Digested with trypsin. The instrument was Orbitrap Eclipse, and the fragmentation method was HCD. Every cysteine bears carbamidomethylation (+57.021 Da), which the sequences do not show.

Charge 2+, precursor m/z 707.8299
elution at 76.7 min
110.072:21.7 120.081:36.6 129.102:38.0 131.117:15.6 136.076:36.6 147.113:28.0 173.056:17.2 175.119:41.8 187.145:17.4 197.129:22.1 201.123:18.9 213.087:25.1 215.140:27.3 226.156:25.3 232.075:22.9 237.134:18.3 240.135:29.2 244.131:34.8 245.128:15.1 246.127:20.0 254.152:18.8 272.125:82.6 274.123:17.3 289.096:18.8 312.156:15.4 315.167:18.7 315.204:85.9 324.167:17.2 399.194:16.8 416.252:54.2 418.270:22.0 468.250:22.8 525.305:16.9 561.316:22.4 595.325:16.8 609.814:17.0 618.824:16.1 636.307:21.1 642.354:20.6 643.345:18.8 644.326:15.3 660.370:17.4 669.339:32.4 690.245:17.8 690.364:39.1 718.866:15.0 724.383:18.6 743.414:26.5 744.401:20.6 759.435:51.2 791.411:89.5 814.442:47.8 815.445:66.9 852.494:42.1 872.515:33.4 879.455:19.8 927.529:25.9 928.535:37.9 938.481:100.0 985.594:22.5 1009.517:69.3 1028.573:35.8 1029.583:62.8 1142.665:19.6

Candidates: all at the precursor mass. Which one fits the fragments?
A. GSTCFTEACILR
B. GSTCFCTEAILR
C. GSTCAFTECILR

Choice C, GSTCAFTECILR.

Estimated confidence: 99%
Annotation:
m/z 175.12: y1 +R
m/z 561.32: y4 +CIL
m/z 690.36: y5 +E
m/z 791.41: y6 +T
m/z 938.48: y7 +F
m/z 1009.52: y8 +A
m/z 120.08: imm F
Apparently also in the isolation window: DGVLTLANNVTPAK, charge 2, m/z 706.89; its peaks: y1 147.11, b2 173.06, b3 272.13, y3 315.20, y4 416.25, y8 814.44, y9 927.53, y10 1028.57